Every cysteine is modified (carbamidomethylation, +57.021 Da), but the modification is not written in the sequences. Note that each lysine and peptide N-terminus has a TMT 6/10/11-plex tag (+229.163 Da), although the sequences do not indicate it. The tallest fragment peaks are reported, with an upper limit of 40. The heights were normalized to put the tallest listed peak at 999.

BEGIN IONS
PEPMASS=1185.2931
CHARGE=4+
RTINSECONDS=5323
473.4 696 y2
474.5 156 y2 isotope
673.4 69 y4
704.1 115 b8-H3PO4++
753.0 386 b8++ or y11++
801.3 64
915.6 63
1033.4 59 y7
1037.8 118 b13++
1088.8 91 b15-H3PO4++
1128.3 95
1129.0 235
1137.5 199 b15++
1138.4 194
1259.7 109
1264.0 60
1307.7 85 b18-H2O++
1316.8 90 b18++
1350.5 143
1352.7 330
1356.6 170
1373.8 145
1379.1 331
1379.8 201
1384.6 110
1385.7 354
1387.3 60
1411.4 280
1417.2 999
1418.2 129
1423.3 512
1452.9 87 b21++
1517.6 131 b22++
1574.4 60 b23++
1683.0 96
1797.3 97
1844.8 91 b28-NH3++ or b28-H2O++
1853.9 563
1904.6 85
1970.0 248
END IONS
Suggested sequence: YVES[Phospho]DDEKPLDDETVNEDASNENSENDITMQSLPK
Chance of being right: 60%
Next best: Y[Phospho]VESDDEKPLDDETVNEDASNENSENDITMQSLPK (15%); YVESDDEKPLDDET[Phospho]VNEDASNENSENDITMQSLPK (10%); something else (15%)
Too few site-determining ions to place the modification firmly.

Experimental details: Source organism: Homo sapiens. The protease used was trypsin. Acquisition: CID on Orbitrap Fusion Lumos. The fragment scans are low resolution (about ±0.5 m/z).